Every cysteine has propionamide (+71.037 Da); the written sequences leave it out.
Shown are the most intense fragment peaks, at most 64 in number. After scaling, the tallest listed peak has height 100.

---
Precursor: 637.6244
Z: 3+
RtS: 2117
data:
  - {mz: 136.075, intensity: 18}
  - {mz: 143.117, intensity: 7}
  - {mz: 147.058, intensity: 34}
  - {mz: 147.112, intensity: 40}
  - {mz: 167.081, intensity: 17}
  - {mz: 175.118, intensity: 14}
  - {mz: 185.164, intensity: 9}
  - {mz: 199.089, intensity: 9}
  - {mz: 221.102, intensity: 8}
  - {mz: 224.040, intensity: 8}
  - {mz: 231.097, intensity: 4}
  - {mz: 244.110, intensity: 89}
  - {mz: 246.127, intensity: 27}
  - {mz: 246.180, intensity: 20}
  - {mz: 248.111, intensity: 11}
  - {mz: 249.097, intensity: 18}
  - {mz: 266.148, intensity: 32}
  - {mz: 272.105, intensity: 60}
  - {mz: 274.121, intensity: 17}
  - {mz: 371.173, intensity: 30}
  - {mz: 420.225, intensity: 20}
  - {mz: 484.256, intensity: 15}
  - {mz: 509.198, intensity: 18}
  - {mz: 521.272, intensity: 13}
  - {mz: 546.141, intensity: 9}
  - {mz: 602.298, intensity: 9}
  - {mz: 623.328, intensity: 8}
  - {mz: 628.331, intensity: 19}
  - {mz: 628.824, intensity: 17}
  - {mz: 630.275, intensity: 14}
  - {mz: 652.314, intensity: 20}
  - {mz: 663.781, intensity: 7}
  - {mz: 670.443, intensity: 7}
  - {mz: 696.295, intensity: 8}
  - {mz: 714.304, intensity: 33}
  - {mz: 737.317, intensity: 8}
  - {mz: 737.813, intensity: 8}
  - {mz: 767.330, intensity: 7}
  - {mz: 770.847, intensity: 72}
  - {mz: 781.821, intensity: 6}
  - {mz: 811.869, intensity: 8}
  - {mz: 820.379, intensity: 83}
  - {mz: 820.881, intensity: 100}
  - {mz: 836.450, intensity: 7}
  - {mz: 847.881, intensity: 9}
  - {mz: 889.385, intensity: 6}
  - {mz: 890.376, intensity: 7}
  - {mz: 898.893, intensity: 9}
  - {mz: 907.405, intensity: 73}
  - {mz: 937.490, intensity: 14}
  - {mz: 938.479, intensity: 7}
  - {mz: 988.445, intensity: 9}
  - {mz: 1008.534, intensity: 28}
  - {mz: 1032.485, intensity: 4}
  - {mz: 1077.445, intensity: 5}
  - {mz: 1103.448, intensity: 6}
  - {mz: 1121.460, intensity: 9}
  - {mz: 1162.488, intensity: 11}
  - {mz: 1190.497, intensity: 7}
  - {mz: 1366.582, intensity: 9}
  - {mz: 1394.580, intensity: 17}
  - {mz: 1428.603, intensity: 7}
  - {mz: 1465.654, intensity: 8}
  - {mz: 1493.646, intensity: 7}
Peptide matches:
- PCVLTNCRDDMTCVK (prob. 99%)
PTMs: only the fixed ones; Molecular formula: C76H131N23O26S4; Monoisotopic mass: 1909.8518 Da; Intensity explained: 62%; Protein: 4-trimethylaminobutyraldehyde dehydrogenase (ALDH9A1, P49189); Location: 375-389; Order not shown by the fragments: N6-D10
Identified fragments:
y1: 147.112
y2: 246.180
y3: 420.225
y4: 521.272
y5: 652.314
y10 2+: 663.781
y11 2+: 714.304
y12 2+: 770.847
y13 2+: 820.379
y14 2+: 907.405
b2: 272.105
b3: 371.173
b4: 484.256
b10 2+: 630.275
y13-NH3 2+: 811.869
y14-NH3 2+: 898.893
b12-H2O 2+: 737.317
b12-NH3 2+: 737.813
a2: 244.110
int. CV-CO: 246.127
int. CV: 274.121
y13 2+ iso1: 820.881

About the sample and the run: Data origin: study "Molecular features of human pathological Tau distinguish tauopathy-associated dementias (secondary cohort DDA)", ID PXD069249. Organism: Homo sapiens. Recorded for this sample: material: brain tissue, Brodmann area 39; extract: sarkosyl-insoluble fraction; clinical group: Pick's disease. Protein digestion was performed with trypsin. Recorded with HCD fragmentation (instrument: Q Exactive HF).